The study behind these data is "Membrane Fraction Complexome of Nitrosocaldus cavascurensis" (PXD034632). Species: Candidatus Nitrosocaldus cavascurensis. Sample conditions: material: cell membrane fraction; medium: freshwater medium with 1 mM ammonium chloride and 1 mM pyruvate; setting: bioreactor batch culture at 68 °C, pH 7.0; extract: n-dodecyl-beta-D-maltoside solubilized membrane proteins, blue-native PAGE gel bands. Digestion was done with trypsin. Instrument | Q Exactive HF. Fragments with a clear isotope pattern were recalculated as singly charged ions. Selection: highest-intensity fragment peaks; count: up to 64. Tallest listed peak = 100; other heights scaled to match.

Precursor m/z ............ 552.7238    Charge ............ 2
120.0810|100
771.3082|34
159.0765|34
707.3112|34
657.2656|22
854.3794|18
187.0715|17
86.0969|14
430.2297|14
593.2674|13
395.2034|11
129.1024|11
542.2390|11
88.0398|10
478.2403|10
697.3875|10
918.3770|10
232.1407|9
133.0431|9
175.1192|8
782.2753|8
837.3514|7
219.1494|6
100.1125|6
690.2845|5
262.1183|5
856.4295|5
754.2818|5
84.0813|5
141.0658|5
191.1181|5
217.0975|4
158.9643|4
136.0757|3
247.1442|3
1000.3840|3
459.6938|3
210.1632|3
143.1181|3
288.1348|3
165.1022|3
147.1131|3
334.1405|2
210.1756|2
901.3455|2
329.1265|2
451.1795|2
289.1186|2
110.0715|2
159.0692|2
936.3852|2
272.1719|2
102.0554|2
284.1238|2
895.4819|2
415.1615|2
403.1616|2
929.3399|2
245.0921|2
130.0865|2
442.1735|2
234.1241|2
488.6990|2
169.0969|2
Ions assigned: 175.1192 y1 +R; 232.1407 y2 +G; 395.2034 y3 +Y; 542.2390 y4 +M[Oxidation]; 657.2656 y5 +D; 771.3082 y6 +N; 918.3770 y7 +F; 459.6938 y7^2; 187.0715 b2 +DA; 334.1405 b3 +F; 478.2403 y4-CH4SO; 593.2674 y5-CH4SO; 707.3112 y6-CH4SO; 754.2818 y6-NH3; 854.3794 y7-CH4SO; 901.3455 y7-NH3; 451.1795 y7-NH3^2; 88.0398 a1; 159.0765 a2; 234.1241 internal-FN-CO; 262.1183 internal-FN; 120.0810 imm. F; 136.0757 imm. Y
Proposed peptide: DAFNDM[Oxidation]YGR
Match probability: 99%
Not ruled out: nothing close
Modified residues: oxidation on M6
Chemical formula: C46H65N13O17S
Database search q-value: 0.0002
Taxon: Candidatus Nitrosocaldus
Observed mass: 1103.433 Da
Stretches of unproven order: D1-A2